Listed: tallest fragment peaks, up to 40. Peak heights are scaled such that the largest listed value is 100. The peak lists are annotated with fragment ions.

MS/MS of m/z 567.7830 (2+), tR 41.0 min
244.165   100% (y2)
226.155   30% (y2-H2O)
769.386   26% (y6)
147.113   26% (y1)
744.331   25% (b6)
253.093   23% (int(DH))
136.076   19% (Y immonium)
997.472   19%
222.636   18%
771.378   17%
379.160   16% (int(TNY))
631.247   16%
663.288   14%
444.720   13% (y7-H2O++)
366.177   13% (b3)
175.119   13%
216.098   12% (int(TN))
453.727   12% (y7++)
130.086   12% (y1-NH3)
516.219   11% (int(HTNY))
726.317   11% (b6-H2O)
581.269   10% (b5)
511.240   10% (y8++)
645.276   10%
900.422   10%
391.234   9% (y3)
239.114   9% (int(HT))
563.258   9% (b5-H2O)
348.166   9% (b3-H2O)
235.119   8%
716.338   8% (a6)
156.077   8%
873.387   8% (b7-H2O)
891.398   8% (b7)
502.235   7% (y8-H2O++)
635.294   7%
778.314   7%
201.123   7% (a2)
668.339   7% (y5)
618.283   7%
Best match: IDHTNYFPK - high, 99%
Mods: none
Chemical formula: C53H75N13O15
Calculated monoisotopic mass: 1133.5506 Da
Share of listed intensity explained: 75%
Cleavages seen: 8 of 8
Protein match: Isovaleryl-CoA dehydrogenase, mitochondrial (KK1_022114, A0A151TN61)
Protein positions: 58-66
Protein's organism: Cajanus cajan
Precursor neutral mass: 1133.551 Da
Residues whose order the peaks leave open: none

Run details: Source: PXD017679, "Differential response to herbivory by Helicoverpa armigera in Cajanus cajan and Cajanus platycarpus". Source organism: Cajanus cajan. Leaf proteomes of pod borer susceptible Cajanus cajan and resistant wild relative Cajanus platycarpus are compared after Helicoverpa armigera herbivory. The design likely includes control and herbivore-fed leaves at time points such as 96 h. Sample details: material: leaf. Proteins were cut into peptides with trypsin. Note that the instrument was Q Exactive HF.